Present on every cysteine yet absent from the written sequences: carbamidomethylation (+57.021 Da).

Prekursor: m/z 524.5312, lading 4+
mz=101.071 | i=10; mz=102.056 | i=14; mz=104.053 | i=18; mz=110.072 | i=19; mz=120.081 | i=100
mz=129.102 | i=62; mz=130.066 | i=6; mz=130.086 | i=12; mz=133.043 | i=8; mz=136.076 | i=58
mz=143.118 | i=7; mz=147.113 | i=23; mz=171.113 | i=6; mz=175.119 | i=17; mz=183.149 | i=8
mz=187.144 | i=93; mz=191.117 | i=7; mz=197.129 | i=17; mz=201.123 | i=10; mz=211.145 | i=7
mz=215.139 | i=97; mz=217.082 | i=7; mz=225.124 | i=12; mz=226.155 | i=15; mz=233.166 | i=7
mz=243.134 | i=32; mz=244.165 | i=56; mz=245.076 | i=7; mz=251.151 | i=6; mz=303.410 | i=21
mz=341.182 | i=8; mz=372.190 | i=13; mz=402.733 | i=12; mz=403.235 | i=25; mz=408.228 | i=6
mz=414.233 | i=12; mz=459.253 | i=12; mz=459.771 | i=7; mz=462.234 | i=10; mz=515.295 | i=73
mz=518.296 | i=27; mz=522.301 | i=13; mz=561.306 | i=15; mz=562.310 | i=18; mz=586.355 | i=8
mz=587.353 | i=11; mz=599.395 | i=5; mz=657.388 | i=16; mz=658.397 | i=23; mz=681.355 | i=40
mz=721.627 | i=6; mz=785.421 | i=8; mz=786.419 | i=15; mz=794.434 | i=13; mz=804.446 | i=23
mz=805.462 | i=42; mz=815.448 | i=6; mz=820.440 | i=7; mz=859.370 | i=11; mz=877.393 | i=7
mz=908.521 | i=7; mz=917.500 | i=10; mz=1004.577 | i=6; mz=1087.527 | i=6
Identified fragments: F immonium at 120.081, b2 at 215.139, a2 at 187.144, y1-H2O at 129.102, Y immonium at 136.076, y6 at 681.355, y5 at 518.296, y1 at 147.113, b2-H2O at 197.129, E immonium at 102.056, int(GEGK) at 372.190, y7 at 794.434, y1-NH3 at 130.086, y6 2+ at 341.182, y9 at 1004.577
Proposed peptide: TIEDEDLKFPLIYGEGKK
Confidence in the match: 0.90
Competing matches: none close
Calculated mass: 2094.0885 Da
Error: +3.4 ppm
Protein: Protein phosphatase 1H (PPM1H, Q9ULR3)
Location: 362-379
Precursor neutral mass: 2094.096 Da

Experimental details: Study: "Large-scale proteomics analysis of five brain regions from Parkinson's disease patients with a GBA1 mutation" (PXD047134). The sample was prepared from Homo sapiens. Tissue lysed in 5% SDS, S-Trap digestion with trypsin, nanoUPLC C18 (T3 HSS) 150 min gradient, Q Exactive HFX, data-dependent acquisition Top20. Experimental condition: material: brain tissue; clinical group: idiopathic Parkinson's disease. The peptides come from proteins digested with trypsin. Peptides were fragmented with HCD.